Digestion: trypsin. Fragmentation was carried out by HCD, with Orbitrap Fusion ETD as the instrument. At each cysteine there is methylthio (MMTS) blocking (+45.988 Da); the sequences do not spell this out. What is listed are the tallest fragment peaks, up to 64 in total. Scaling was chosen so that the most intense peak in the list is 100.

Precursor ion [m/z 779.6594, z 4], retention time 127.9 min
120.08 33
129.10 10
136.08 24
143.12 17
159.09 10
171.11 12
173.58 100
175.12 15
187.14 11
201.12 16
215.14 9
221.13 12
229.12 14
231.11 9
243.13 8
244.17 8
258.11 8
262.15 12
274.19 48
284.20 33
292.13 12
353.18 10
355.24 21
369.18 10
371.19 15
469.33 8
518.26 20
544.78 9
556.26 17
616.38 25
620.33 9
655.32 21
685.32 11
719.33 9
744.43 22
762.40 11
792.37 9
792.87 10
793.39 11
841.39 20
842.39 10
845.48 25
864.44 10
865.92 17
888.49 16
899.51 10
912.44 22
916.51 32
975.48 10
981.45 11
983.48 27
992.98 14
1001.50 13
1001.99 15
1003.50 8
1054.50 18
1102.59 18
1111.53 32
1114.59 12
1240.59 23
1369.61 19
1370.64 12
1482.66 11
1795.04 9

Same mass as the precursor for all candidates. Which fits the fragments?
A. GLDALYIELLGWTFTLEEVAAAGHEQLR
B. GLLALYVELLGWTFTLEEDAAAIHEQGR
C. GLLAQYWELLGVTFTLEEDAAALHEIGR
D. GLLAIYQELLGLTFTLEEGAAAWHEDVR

Answer: D

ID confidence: 0.99
Peak identities:
274.19 → y2
284.20 → b3
120.08 → imm(F)
1111.53 → y10
983.48 → y8
136.08 → imm(Y)
1240.59 → y11
912.44 → y7
655.32 → y5
355.24 → b4
841.39 → y6
518.26 → y4
1369.61 → y12
1054.50 → y9
143.12 → a2
865.92 → y15++
556.26 → y10++
888.49 → b8
175.12 → y1
371.19 → internal QEL
992.98 → y18-NH3++
1001.50 → y18++
171.11 → b2
292.13 → internal YQ
1114.59 → y20++
187.14 → internal LT-CO
792.87 → y14++ iso1
159.09 → imm(W)
353.18 → internal QEL-H2O
215.14 → internal LT
792.37 → y14++
258.11 → internal QE
243.13 → internal EL